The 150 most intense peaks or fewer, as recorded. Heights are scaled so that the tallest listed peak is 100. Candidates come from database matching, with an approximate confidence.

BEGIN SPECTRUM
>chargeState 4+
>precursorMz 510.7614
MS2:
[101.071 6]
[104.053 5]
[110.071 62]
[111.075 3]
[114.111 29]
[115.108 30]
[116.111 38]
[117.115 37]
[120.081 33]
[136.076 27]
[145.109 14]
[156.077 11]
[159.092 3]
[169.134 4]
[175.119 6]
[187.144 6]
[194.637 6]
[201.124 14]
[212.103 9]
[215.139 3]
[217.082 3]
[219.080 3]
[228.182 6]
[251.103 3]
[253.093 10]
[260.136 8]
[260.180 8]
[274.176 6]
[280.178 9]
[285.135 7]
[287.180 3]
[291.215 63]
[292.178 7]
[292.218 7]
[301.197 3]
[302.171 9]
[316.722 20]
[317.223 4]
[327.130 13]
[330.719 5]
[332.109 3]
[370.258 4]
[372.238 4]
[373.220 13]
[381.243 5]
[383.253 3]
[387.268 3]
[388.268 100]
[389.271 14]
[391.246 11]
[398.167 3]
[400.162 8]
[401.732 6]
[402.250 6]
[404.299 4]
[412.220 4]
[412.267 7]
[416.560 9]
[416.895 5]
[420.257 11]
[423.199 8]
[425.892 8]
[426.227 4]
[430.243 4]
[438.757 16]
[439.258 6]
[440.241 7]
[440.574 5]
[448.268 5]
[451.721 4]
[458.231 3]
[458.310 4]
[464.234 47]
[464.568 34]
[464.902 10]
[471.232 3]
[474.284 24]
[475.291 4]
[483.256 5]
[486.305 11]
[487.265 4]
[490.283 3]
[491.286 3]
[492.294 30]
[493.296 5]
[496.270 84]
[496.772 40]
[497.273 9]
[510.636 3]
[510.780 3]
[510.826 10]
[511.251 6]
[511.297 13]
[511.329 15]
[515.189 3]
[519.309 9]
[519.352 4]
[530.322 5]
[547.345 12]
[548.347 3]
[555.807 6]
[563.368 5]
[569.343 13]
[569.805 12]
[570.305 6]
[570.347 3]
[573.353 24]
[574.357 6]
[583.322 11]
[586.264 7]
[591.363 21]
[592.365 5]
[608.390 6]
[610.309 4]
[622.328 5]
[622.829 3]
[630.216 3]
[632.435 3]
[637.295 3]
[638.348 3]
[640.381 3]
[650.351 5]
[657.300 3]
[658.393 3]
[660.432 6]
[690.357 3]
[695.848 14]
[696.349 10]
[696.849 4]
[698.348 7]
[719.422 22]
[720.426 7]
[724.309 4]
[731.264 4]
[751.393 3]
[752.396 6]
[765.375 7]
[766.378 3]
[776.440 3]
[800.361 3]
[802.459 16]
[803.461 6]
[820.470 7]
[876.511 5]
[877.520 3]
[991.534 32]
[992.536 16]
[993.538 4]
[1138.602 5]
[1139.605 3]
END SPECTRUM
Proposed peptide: [+144.1021]-RVFITDDFHDMMPK[+144.1021]
Match probability: 99%
Modifications: an iTRAQ 4-plex tag on the N-terminus and an iTRAQ 4-plex tag on K14
Elemental formula: C86[13C]6H142N22[15N]2O24S2
Calculated mass: 2039.0212 Da
Intensity explained: 59%
Bonds covered: 11 of 13
Protein match: Endoplasmin (Hsp90b1, P08113)
Organism: Mus musculus
Measured neutral mass: 2039.016 Da
Order taken from the database: R1-F3
Fragment matches: 104.053 (Imm-M) | 110.071 (Imm-H) | 111.075 (Imm-H 13C) | 114.111 (reporter ion) | 115.108 (reporter ion) | 116.111 (reporter ion) | 117.115 (reporter ion) | 120.081 (Imm-F) | 145.109 (tag ion) | 187.144 (int. IT-CO) | 194.637 (y2 2+) | 215.139 (int. IT) | 217.082 (int. TD) | 253.093 (int. HD) | 274.176 (b3 2+) | 285.135 (int. FH) | 291.215 (y1) | 292.218 (y1 13C) | 330.719 (b4 2+) | 332.109 (int. TDD) | 370.258 (y2-H2O) | 372.238 (b5-H2O 2+) | 381.243 (b5 2+) | 383.253 (b2-NH3) | 388.268 (y2) | 389.271 (y2 13C) | 400.162 (int. DFH) | 425.892 (b9 3+) | 426.227 (b9 3+ 13C) | 430.243 (b6-NH3 2+) | 438.757 (b6 2+) | 439.258 (b6 2+ 13C) | 451.721 (y6 2+) | 464.234 (b10 3+) | 464.568 (b10 3+ 13C) | 464.902 (b10 3+ 13C2) | 487.265 (b7-H2O 2+) | 496.270 (b7 2+) | 496.772 (b7 2+ 13C) | 497.273 (b7 2+ 13C2) | 515.189 (int. DDFH) | 519.309 (y3) | 519.352 (a3) | 530.322 (b3-NH3) | 547.345 (b3) | 548.347 (b3 13C) | 569.805 (b8 2+) | 570.305 (b8 2+ 13C) | 632.435 (a4) | 650.351 (y4) | 660.432 (b4) | 695.848 (b10 2+) | 696.349 (b10 2+ 13C) | 696.849 (b10 2+ 13C2) | 765.375 (y5) | 766.378 (y5 13C) | 876.511 (b6) | 877.520 (b6 13C) | 991.534 (b7) | 992.536 (b7 13C) | 993.538 (b7 13C2) | 1138.602 (b8) | 1139.605 (b8 13C)

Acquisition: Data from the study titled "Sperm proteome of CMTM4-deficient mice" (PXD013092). Organism: Mus musculus. The sample: material: sperm; itraq mix: Cmtm4 knockout and wild type. The peptides result from digestion with trypsin. Spectra were acquired on Q Exactive.